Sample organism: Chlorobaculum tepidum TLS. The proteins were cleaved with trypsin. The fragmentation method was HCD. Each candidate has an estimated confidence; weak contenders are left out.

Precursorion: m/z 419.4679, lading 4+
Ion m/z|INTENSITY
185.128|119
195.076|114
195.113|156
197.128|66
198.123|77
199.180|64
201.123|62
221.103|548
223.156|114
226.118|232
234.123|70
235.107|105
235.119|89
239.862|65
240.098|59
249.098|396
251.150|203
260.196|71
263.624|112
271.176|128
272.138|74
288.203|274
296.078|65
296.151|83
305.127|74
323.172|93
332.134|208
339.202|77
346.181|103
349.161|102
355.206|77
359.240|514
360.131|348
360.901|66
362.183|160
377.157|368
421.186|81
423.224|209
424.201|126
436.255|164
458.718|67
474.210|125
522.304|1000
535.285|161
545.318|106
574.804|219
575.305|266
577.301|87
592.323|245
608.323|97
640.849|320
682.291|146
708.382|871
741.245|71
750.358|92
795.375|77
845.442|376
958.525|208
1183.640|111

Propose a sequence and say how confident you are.
EQHPPQLHWYALR
Match confidence: 99%

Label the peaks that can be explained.
288.203 y2; 359.240 y3; 522.304 y4; 708.382 y5; 845.442 y6; 423.224 y6^2; 958.525 y7; 1183.640 y9; 592.323 y9^2; 640.849 y10^2; 271.176 y2-NH3; 346.181 y5-NH3^2; 535.285 y8-NH3^2; 240.098 b2-H2O; 377.157 b3-H2O; 474.210 b4-H2O; 185.128 int(AL); 195.113 int(PP); 198.123 int(PQ-CO); 223.156 int(LH-CO); 226.118 int(PQ); 235.107 int(YA); 235.119 int(HP); 251.150 int(LH); 323.172 int(PPQ); 339.202 int(PQL); 421.186 int(WYA); 436.255 int(PPQL)

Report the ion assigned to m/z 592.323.
The signal at m/z 592.323 corresponds to y9^2, namely the last 9 residues (PQLHWYALR), charge 2+.